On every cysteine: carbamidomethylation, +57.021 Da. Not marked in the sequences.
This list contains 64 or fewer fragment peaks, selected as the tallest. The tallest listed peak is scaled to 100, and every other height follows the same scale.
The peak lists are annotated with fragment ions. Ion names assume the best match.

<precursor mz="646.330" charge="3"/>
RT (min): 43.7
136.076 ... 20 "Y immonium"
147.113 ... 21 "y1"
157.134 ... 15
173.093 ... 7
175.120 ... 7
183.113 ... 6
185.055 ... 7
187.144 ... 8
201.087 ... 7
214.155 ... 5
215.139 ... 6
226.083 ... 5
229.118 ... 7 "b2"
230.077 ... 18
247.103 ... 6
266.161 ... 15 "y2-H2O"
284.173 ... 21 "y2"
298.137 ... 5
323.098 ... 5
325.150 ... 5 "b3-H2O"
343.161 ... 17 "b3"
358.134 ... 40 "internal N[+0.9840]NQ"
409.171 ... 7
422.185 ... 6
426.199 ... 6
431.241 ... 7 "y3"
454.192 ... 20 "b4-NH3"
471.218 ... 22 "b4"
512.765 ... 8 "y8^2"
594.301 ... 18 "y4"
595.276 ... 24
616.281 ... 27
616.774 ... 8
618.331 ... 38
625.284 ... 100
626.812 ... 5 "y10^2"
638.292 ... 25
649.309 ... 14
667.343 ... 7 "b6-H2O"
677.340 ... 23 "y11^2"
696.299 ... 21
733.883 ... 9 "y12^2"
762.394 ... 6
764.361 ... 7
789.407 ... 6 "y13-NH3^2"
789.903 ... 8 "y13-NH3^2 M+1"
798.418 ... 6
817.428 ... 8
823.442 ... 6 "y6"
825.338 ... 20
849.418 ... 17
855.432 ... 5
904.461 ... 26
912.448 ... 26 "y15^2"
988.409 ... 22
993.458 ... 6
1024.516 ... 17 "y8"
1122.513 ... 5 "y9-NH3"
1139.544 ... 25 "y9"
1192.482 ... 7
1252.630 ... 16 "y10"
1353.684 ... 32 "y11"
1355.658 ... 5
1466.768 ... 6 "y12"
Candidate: IN[+0.9840]NQLTLDSNTKYFHK (confidence 85%); or INN[+0.9840]QLTLDSNTKYFHK (confidence 5%)
Too few site-determining ions to place the modification firmly.
Modifications: deamidation on N2 | Chemical formula: C86H133N23O28 | Theoretical neutral mass: 1935.9690 Da | Intensity explained: 44% | Backbone bonds with an ion: 13 of 15 | Taxon: Homo sapiens | Precursor neutral mass: 1935.968 Da

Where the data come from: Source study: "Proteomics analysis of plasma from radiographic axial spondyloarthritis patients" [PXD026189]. The sample comes from Homo sapiens. The sample: material: depleted plasma; treatment: adalimumab; clinical group: axial spondyloarthritis, responder. The protease here was trypsin. The peptides were measured on Q Exactive HF.